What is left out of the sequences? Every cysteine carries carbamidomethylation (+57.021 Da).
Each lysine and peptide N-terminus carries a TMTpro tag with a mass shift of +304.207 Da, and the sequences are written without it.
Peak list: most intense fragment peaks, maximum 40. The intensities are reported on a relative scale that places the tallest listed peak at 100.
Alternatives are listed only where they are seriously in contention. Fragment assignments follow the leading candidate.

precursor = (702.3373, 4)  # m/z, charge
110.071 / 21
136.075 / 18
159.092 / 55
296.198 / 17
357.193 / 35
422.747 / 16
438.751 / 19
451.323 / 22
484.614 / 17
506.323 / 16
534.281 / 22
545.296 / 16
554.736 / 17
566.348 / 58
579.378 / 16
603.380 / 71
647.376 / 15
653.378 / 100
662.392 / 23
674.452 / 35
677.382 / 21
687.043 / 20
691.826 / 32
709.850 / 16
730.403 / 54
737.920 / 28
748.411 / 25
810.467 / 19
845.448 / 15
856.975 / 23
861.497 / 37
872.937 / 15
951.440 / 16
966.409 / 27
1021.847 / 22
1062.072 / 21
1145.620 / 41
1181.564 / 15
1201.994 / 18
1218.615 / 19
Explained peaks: y1 +K at 451.323; y2 +N[Deamidated] at 566.348; y8 at 1181.564; b2 +DN at 534.281; b3 +L at 647.376; b4 +T at 748.411; b5 +L at 861.497; y3-NH3 at 677.382; b4-H2O at 730.403; b8-NH3 at 1218.615; imm. W at 159.092
Rank 1: DNLTLWTSDM[Oxidation]QGDGEEQN[Deamidated]K
Confidence: 90%
Calculated monoisotopic mass: 2805.3260 Da
Taxon: Homo sapiens
Measured neutral mass: 2805.320 Da
Residues the ladder does not order: D1-N2, W6-Q11, G12-Q17

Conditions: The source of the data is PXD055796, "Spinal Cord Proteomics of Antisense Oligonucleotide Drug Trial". The sample is from Homo sapiens. The sample: run type: fraction series; material: spinal cord tissue; extract: high-pH reversed-phase peptide fraction; fraction: 55. The digesting enzyme was trypsin. Run on Orbitrap Astral, fragmented with HCD.